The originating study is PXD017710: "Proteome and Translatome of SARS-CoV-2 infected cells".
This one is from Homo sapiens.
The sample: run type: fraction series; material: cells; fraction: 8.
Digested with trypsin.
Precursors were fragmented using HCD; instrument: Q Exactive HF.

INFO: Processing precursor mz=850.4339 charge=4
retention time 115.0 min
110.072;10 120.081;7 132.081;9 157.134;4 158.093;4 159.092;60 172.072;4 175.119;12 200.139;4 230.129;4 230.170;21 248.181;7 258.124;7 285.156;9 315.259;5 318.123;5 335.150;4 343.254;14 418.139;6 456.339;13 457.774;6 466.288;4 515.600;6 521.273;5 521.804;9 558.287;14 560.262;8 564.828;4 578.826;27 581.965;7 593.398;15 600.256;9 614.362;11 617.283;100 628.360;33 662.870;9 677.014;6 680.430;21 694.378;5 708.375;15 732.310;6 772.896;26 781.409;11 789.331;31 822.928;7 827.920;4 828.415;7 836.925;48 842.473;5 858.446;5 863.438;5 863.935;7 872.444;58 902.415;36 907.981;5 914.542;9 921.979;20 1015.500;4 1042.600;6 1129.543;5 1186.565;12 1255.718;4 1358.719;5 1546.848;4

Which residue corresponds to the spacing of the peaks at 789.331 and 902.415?
Measured gap 113.084 versus residue mass 113.084: a match to leucine or isoleucine (L/I).

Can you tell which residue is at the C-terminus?
Arginine (R)

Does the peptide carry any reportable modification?
The answer is yes: a TMT 6/10/11-plex tag on the N-terminus, carbamidomethylation on C10 and carbamidomethylation on C27.

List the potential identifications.
(tmt)-LLHSPHQNVC(cam)EQAVWALGNIIGDGPQC(cam)R (secure)

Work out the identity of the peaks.
y(1)+ at 175.119; y(2)+ at 335.150; y(4)+ at 560.262; y(5)+ at 617.283; y(6)+ at 732.310; y(7)+ at 789.331; y(8)+ at 902.415; y(9)+ at 1015.500; y(10)+ at 1129.543; y(11)+ at 1186.565; y(15)++ at 828.415; y(16)++ at 863.935; b(1)+ at 343.254; b(2)+ at 456.339; b(3)+ at 593.398; b(4)+ at 680.430; b(6)+ at 914.542; b(6)++ at 457.774; b(7)+ at 1042.600; b(7)++ at 521.804; b(8)++ at 578.826; b(9)+ at 1255.718; b(9)++ at 628.360; b(10)++ at 708.375; b(11)++ at 772.896; b(11)+++ at 515.600; b(12)++ at 836.925; b(12)+++ at 558.287; b(13)++ at 872.444; b(13)+++ at 581.965; b(14)++ at 921.979; b(15)+++ at 677.014; y(1)-NH3+ at 158.093; y(2)-NH3+ at 318.123; y(5)-NH3+ at 600.256; b(12)-H2O++ at 827.920; b(13)-H2O++ at 863.438; a(1)+ at 315.259; GN internal at 172.072; WA-CO internal at 230.129; WA internal at 258.124; LGN internal at 285.156; C(cam)EQ internal at 418.139; imm(H) at 110.072; imm(W) at 159.092; intact tag at 230.170

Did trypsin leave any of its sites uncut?
Zero.

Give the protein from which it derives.
Importin subunit alpha-3 (KPNA4, O00629), residues 165 to 192.